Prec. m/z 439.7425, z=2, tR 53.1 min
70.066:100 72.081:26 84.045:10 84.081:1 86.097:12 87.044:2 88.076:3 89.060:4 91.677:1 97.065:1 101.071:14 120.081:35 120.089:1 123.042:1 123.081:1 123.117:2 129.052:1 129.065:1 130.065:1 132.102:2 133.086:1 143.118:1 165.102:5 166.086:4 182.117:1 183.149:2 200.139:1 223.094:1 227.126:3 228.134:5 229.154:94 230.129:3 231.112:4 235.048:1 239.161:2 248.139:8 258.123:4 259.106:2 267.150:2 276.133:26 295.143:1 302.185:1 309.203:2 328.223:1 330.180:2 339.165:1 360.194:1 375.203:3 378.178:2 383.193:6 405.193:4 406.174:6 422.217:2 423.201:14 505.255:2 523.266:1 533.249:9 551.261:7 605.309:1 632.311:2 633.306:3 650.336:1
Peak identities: 132.102 = y1 +L | 229.154 = y2 +P | 328.223 = y3 +V | 276.133 = b2 +QF | 423.201 = b3 +F | 551.261 = b4 +Q | 650.336 = b5 +V | 258.123 = b2-H2O | 259.106 = b2-NH3 | 405.193 = b3-H2O | 406.174 = b3-NH3 | 533.249 = b4-H2O | 632.311 = b5-H2O | 633.306 = b5-NH3 | 101.071 = a1 | 248.139 = a2 | 523.266 = a4 | 200.139 = int QV-CO | 228.134 = int QV | 267.150 = int FF-CO | 295.143 = int FF | 375.203 = int FQV | 70.066 = imm(P) | 72.081 = imm(V) | 84.045 = imm(Q-NH3) | 86.097 = imm(L/I) | 120.081 = imm(F)
Best hit: QFFQVPL
Est. probability: 95%
PTMs: none; Neutral mass: 877.470 Da; Specificity: one end was not made by the enzyme

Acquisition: Digestion of the proteins employed trypsin. For these spectra the fragmentation method was HCD.